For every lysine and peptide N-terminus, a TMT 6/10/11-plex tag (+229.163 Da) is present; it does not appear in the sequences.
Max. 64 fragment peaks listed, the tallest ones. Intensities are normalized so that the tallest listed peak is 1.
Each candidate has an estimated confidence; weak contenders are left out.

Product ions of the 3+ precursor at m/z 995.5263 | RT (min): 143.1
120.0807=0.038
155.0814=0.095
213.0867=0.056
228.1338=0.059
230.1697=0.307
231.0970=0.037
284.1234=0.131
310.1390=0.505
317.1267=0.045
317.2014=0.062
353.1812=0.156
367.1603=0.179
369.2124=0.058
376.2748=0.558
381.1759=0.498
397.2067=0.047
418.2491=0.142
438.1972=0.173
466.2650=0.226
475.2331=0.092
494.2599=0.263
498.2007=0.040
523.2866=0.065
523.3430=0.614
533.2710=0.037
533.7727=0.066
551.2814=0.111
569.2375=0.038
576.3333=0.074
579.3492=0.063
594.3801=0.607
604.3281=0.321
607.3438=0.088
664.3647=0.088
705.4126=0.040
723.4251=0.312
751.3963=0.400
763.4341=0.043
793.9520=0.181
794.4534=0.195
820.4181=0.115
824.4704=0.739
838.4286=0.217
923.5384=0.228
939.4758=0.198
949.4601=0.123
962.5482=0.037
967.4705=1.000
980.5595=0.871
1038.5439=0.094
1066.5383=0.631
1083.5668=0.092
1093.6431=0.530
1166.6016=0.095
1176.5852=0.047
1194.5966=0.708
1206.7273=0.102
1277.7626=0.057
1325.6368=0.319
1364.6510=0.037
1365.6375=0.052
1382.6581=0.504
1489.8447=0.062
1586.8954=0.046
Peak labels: 376.2748 [y1] | 523.3430 [y2] | 594.3801 [y3] | 723.4251 [y4] | 824.4704 [y5] | 923.5384 [y6] | 980.5595 [y7] | 1093.6431 [y8] | 1206.7273 [y9] | 1277.7626 [y10] | 1489.8447 [y12] | 1586.8954 [y13] | 793.9520 [y13²⁺] | 317.2014 [b1] | 418.2491 [b2] | 604.3281 [b3] | 751.3963 [b4] | 838.4286 [b5] | 967.4705 [b6] | 1066.5383 [b7] | 1194.5966 [b8] | 705.4126 [y4-H2O] | 962.5482 [y7-H2O] | 820.4181 [b5-H2O] | 949.4601 [b6-H2O] | 1176.5852 [b8-H2O] | 576.3333 [a3] | 939.4758 [a6] | 1038.5439 [a7] | 1166.6016 [a8] | 155.0814 [internal-GP] | 213.0867 [internal-PD] | 228.1338 [internal-VQ] | 231.0970 [internal-TE] | 284.1234 [internal-PDA] | 310.1390 [internal-PPD] | 367.1603 [internal-GPPD] | 381.1759 [internal-PPDA] | 397.2067 [internal-PDAI] | 494.2599 [internal-PPDAI] | 607.3438 [internal-PPDAIL] | 120.0807 [F immonium] | 230.1697 [cleaved tag] | 794.4534 [y13²⁺ 13C]
Rank 1: STWFSEVQM[Oxidation]GPPDAILGVTEAFK
Certainty: toss-up, 55%
Close rivals: STWFSEVQMGP[Oxidation]PDAILGVTEAFK (long shot, 30%)

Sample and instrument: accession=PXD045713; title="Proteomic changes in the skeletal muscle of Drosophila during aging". Source species: Drosophila melanogaster. Sample conditions: run type: fraction series; strain: w1118; material: thorax (skeletal muscle), male; mixed conditions: age 1 week and 8 weeks; fraction: 1. The protease here was trypsin. Spectra were acquired by HCD fragmentation; the instrument was Orbitrap Fusion.